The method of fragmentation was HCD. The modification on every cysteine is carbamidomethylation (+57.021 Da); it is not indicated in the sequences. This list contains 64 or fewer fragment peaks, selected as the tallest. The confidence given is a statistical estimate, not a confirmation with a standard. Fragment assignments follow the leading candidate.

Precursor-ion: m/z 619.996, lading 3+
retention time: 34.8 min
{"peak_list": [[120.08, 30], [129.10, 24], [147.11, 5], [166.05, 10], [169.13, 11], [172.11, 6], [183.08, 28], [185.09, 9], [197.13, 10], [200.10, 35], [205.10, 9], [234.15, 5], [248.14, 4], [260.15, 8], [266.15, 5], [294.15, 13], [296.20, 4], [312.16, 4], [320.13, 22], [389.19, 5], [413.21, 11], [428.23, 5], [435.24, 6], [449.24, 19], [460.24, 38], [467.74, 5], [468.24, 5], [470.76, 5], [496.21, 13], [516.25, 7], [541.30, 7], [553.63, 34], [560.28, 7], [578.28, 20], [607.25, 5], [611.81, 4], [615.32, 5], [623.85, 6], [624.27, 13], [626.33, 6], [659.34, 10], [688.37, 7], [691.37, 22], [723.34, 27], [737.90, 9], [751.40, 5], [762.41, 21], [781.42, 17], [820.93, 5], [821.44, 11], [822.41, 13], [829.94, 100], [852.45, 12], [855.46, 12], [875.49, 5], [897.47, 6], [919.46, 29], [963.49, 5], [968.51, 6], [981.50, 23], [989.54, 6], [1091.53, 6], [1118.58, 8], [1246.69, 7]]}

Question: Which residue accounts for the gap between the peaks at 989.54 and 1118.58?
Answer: A residue mass of 129.04, that of glutamate (E), matches the observed gap of 129.04.

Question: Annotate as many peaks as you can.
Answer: 147.11 y1; 234.15 y2; 449.24 y4; 578.28 y5; 691.37 y6; 762.41 y7; 875.49 y8; 989.54 y9; 1118.58 y10; 1246.69 y11; 623.85 y11++; 688.37 y12++; 737.90 y13++; 781.42 y14++; 829.94 y15++; 553.63 y15+++; 200.10 b2; 129.10 y1-H2O; 560.28 y5-H2O; 820.93 y15-H2O++; 821.44 y15-NH3++; 183.08 b2-NH3; 172.11 a2; 185.09 int. PS; 413.21 int. PSVE; 541.30 int. PSVEK

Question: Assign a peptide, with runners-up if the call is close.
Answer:
1) AQPSVEKENLAIESQSK, 99%